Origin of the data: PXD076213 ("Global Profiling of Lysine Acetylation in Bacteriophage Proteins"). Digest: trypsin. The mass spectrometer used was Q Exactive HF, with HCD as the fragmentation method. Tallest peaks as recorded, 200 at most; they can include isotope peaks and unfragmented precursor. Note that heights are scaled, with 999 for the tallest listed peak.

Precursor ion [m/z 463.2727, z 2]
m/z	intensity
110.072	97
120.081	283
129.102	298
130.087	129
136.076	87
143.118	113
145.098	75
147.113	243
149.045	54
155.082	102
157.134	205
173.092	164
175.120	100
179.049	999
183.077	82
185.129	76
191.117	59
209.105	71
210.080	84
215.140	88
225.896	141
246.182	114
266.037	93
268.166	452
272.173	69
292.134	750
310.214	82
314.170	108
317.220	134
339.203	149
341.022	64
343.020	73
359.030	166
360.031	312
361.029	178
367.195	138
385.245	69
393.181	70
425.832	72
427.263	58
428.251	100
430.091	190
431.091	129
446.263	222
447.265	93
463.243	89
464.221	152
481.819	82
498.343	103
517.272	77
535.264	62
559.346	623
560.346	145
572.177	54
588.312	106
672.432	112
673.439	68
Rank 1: [-17.0265]-QAALLEAVK
How sure: 0.99
Other candidates: none in contention
Chemical formula: C42H72N10O13
Theoretical neutral mass: 924.5280 Da
Cleavages seen: 7 of 8
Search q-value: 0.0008
Neutral mass: 924.531 Da
Assigned peaks: 559.346 [y5], 129.102 [y1-H2O], 147.113 [y1], 446.263 [y4], 339.203 [a4], 560.346 [y5 iso1], 367.195 [b4], 317.220 [y3], 130.087 [y1-NH3], 246.182 [y2], 672.432 [y6], 314.170 [internal-LEA], 155.082 [a2], 428.251 [y4-H2O], 447.265 [y4 iso1], 183.077 [b2], 673.439 [y6 iso1]